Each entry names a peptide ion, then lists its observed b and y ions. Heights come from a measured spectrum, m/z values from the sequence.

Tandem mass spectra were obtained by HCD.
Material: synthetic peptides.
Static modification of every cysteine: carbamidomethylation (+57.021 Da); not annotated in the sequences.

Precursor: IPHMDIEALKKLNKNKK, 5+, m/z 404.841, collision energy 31
<pre>
147.113|48 y1
211.144|2 b2
275.208|16 y2
297.639|2 b5++
334.226|3 y8+++
348.203|6 b3
371.920|8 y9+++
372.740|6 y6++
389.251|23 y3
395.599|34 y10+++
436.787|28 y7++
438.614|5 y11+++
476.308|12 y12+++
500.835|65 y8++
514.651|4 y13+++
517.346|10 y4
557.377|53 y9++
558.331|19 y14+++
592.896|100 y10++
594.270|57 b5
604.017|57 y15+++
631.389|21 y5
657.417|51 y11++
713.959|15 y12++
744.473|32 y6
771.472|28 y13++
836.993|6 y14++
872.568|29 y7
907.434|2 b8
1000.663|8 y8
</pre>

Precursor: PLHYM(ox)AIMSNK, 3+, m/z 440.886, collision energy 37
<pre>
147.113|43 y1
174.605|2 b3++
211.144|2 b2
256.137|17 b4++
261.156|39 y2
329.655|57 b5++
348.203|100 b3
365.173|12 b6++
479.228|61 y4
511.266|36 b4
592.312|11 y5
658.302|25 b5
663.349|11 y6
729.339|36 b6
810.385|2 y7
842.423|7 b7
</pre>

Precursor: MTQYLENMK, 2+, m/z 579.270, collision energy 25
<pre>
147.113|7 y1
233.095|35 b2
278.153|6 y2
317.665|3 y5++
361.154|14 b3
392.196|17 y3
399.197|1 y6++
463.226|18 y7++
513.750|18 y8++
521.239|33 y4
524.217|9 b4
634.323|49 y5
637.301|3 b5
766.344|1 b6
797.386|100 y6
880.387|1 b7
925.445|67 y7
1011.427|1 b8
1026.492|39 y8
</pre>

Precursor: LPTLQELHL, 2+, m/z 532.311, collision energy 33
<pre>
132.102|3 y1
211.144|17 b2
269.161|38 y2
312.192|9 b3
376.719|2 y6++
382.245|14 y3
425.276|2 b4
466.764|7 b8++
475.769|100 y8++
511.287|13 y4
639.346|20 y5
682.377|18 b6
752.430|37 y6
795.461|5 b7
853.478|58 y7
932.520|4 b8
950.531|25 y8
</pre>

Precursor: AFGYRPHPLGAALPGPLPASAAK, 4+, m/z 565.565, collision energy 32
<pre>
145.097|1 y3++
147.113|3 y1
218.150|3 y2
219.113|1 b2
272.658|14 y6++
276.134|1 b3
289.187|3 y3
329.200|1 y7++
376.219|7 y4
377.727|9 y8++
406.237|1 y9++
415.209|3 b7++
439.198|1 b4
447.256|5 y5
451.247|1 b13+++
454.764|18 y10++
463.735|2 b8++
502.605|1 b15+++
520.277|8 b9++
544.309|88 y6
548.788|16 b10++
584.307|46 b11++
595.299|2 b5
619.825|100 b12++
657.393|6 y7
676.367|46 b13++
724.893|1 b14++
753.404|27 b15++
811.467|11 y9
829.410|11 b7
858.473|1 b17++
908.520|3 y10
926.463|1 b8
1021.552|1 b21++
1039.547|1 b9
1167.606|1 b11
1238.643|2 b12
1351.727|2 b13
</pre>